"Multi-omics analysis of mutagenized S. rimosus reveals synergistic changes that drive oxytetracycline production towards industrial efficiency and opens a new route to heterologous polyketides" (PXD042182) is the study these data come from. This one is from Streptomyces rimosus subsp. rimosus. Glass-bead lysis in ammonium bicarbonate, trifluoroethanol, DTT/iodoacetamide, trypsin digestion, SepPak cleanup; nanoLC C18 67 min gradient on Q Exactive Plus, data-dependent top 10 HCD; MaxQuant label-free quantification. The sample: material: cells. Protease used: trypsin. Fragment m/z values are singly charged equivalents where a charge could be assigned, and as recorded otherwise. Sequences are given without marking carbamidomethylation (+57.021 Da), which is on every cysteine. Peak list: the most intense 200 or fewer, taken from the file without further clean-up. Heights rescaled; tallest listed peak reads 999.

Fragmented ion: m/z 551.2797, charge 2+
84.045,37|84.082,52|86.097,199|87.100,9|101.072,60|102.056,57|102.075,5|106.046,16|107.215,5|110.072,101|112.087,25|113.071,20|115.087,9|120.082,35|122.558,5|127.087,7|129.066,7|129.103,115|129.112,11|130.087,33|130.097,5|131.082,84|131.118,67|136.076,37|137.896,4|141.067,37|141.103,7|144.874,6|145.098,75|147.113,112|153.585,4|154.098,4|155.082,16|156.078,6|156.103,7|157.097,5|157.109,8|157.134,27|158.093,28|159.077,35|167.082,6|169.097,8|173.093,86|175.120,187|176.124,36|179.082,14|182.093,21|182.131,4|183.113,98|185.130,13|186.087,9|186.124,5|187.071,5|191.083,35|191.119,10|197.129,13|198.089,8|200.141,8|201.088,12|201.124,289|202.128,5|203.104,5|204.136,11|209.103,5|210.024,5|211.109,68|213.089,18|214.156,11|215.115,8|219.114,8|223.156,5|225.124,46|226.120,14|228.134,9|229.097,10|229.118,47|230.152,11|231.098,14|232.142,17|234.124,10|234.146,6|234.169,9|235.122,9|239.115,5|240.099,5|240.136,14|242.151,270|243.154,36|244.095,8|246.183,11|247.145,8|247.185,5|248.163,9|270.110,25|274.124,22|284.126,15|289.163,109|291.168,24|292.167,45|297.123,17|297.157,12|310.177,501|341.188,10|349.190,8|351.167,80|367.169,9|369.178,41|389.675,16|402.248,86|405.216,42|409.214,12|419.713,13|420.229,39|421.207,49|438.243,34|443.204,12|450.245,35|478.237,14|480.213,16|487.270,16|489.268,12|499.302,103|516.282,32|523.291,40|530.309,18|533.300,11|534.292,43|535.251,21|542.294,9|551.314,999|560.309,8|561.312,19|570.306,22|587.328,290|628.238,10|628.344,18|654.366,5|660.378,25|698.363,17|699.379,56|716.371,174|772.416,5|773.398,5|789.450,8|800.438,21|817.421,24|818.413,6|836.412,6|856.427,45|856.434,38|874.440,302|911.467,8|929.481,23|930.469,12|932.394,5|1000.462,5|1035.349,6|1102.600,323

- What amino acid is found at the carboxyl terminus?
  That is arginine (R).

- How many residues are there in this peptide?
  It contains 11 residues.

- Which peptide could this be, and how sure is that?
  TAETAEPGGLR
Chance of being right: 99%
Not ruled out: none

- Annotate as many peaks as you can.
  m/z 84.045: imm E-H2O
m/z 86.097: imm L/I
m/z 87.100: imm L/I iso1
m/z 102.056: imm E
m/z 112.087: imm R-NH3
m/z 145.098: a2
m/z 155.082: b2-H2O
m/z 157.109: y1-H2O
m/z 158.093: y1-NH3
m/z 173.093: b2
m/z 175.120: y1
m/z 176.124: y1 iso1
m/z 284.126: b3-H2O
m/z 341.188: y7-H2O++
m/z 402.248: y4
m/z 499.302: y5
m/z 628.344: y6
m/z 699.379: y7
m/z 800.438: y8
m/z 911.467: y9-H2O
m/z 929.481: y9

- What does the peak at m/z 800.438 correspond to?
  It is y8 at m/z 800.438: the last 8 residues (TAEPGGLR), charge 1+.

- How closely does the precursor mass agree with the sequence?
  That is an error of -1.2 ppm, since the calculated m/z is 551.2804.